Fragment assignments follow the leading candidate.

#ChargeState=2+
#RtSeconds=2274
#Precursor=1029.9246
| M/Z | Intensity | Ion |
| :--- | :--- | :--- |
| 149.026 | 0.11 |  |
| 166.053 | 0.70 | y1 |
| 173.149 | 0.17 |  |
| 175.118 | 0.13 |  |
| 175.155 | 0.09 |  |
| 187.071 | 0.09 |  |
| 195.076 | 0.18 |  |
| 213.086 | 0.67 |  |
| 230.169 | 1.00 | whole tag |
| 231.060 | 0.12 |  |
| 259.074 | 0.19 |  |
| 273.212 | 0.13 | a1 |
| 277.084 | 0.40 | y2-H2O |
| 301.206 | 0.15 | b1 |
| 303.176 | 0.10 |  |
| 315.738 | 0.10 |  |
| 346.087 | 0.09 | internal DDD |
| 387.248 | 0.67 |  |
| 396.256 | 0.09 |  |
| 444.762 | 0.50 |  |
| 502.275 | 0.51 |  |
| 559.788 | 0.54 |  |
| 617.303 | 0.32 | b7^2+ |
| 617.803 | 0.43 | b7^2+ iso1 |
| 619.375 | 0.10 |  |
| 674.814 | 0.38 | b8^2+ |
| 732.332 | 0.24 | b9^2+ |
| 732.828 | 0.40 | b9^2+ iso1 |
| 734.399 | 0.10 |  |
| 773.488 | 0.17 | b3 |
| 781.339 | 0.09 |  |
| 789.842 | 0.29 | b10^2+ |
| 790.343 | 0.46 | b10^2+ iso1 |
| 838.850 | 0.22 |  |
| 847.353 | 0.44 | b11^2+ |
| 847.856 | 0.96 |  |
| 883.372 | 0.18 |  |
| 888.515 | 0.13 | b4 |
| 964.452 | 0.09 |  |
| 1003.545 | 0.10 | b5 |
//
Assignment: [+229.1629]-AK[+229.1629]DDDDDDDDDAEM[+15.9949]
Confidence: 0.99
PTMs: a TMT 6/10/11-plex tag on the N-terminus, a TMT 6/10/11-plex tag on K2 and oxidation on M14 | Calculated monoisotopic mass: 2057.8261 Da | Error: +4.1 ppm | Bond coverage: 10 of 13 | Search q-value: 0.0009 | Neutral mass: 2057.835 Da | Order taken from the database: K2-D3, A12-E13

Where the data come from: The biological material was derived from Homo sapiens. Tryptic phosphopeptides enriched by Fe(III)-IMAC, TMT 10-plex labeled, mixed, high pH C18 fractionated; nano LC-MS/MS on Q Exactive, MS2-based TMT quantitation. The sample: material: biliary tract cancer cells; strain: KKU-100; time: 15 min; extract: Fe(III)-IMAC phosphopeptide enrichment. The protease used was trypsin. The measurements were made on Q Exactive.